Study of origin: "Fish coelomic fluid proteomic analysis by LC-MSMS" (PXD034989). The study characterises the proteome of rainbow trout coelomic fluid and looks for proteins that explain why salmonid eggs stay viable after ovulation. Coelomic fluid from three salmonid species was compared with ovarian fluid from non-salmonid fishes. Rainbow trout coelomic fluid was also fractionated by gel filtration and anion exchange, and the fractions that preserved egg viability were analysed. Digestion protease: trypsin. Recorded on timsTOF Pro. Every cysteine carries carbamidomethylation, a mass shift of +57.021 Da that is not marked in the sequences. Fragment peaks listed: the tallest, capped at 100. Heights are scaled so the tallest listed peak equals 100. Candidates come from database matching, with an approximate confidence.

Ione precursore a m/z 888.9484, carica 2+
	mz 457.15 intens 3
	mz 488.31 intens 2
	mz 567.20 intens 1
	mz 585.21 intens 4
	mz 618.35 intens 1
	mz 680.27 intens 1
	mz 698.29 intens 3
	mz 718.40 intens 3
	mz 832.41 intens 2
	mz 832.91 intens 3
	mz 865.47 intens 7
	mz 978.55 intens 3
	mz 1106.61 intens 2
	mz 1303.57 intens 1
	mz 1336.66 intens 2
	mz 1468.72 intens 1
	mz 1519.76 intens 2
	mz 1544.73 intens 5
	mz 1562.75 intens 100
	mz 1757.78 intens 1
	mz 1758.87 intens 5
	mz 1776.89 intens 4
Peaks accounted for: 457.15 internal PEDD | 488.31 y4 | 585.21 internal PEDDQ | 698.29 internal PEDDQI | 718.40 y6 | 832.41 y14 2+ | 832.91 y14 2+ 13C | 865.47 y7 | 978.55 y8 | 1106.61 y9 | 1336.66 y11 | 1544.73 y13-H2O | 1562.75 y13 | 1776.89 precursor
Possible sequences:
  LTPEDDQIFTEVELK (high, 99%)
Modifications: none
Formula: C79H125N17O29
Monoisotopic mass: 1775.8829 Da
Bond coverage: 8 of 14
Residues whose order the peaks leave open: P3-E4, T10-E11, V12-K15